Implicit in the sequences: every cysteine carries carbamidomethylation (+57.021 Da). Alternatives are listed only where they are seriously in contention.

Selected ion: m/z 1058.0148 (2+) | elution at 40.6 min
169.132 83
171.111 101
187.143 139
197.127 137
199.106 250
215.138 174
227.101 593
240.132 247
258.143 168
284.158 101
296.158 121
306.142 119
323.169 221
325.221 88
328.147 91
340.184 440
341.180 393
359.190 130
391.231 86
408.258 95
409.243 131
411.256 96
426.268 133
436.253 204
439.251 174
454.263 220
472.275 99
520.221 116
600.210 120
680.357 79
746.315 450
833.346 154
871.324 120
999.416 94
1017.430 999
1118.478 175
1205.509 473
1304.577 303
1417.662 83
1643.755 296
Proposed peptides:
- LGSLTPEIVSTPSSPEEEDK	fairly confident
- LGSTLPEIVSTPSSPEEEDK	doubtful
The peaks leave doubt about the order of one residue pair.
PTMs: none
Formula: C90H147N21O37
Precursor error: -5.5 ppm
Explained intensity: 76%
Protein: UBX domain-containing protein 2B (UBXN2B, Q14CS0)
Position in protein: 222-241
Species: Homo sapiens
Measured neutral mass: 2114.015 Da
Order not fixed by the main ion series: L1-G2, L4-T5, P6-E7, P12-S13, P15-E16, E17-K20
What each peak is under the best match: [(520.221, "y4"), (746.315, "y6"), (833.346, "y7"), (1017.430, "y9"), (1118.478, "y10"), (1205.509, "y11"), (1304.577, "y12"), (1417.662, "y13"), (1643.755, "y15"), (171.111, "b2"), (258.143, "b3"), (472.275, "b5"), (999.416, "y9-H2O"), (240.132, "b3-H2O"), (454.263, "b5-H2O"), (680.357, "b7-H2O"), (187.143, "internal-LT-CO"), (197.127, "internal-LT-H2O"), (199.106, "internal-TP"), (215.138, "internal-LT"), (227.101, "internal-PE"), (328.147, "internal-TPE"), (340.184, "internal-PEI"), (359.190, "internal-GSLT"), (439.251, "internal-PEIV"), (600.210, "internal-PEEED")]

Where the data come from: The specimen is from Homo sapiens. Digested with trypsin. Spectra were acquired by HCD fragmentation.